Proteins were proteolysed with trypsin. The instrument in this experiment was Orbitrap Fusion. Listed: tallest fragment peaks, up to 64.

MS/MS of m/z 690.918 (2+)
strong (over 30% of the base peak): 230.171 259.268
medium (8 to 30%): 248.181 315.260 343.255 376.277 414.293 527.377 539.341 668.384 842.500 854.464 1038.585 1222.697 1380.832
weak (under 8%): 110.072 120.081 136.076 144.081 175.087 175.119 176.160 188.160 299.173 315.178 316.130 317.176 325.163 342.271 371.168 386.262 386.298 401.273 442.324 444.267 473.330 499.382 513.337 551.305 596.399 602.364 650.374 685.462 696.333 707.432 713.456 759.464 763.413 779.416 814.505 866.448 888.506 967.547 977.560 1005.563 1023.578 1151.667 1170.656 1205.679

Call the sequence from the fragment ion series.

The precursor ion at m/z 690.918 carries charge 2+, so its neutral mass is 1379.821 Da.

y series, read from the C-terminus, starting from water plus a proton (19.018):
y1 376.277: +357.259 = K(+229.16)
y2 539.341: +163.064 = Y
y3 668.384: +129.043 = E
y4 854.464: +186.080 = W
y5 967.547: +113.083 = L/I
y6 1038.585: +71.038 = A
Remainder from the last y ion to MH+: 342.24 = L/I with the terminal +229.16

b series, read from the N-terminus, beginning at a proton (1.007):
b1 343.255: +342.248 = L/I with the terminal +229.16
b2 414.293: +71.038 = A
b3 527.377: +113.084 = L/I
b4 713.456: +186.079 = W
b5 842.500: +129.044 = E
b6 1005.563: +163.063 = Y
(MH+ - H2O) less the final b ion: 357.26 = K(+229.16)

The match is the peptide (+229.16)-IAIWEYK(+229.16). Its calculated mass is 1379.822 Da. Note that the steps do not separate L from I.

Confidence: 99%
Peaks accounted for:
  136.076 imm(Y)
  230.171 whole tag
  315.260 a1
  343.255 b1
  376.277 y1
  386.298 a2
  414.293 b2
  499.382 a3
  527.377 b3
  539.341 y2
  650.374 y3-18
  668.384 y3
  685.462 a4
  713.456 b4
  814.505 a5
  842.500 b5
  854.464 y4
  967.547 y5
  1005.563 b6
  1038.585 y6
  1380.832 parent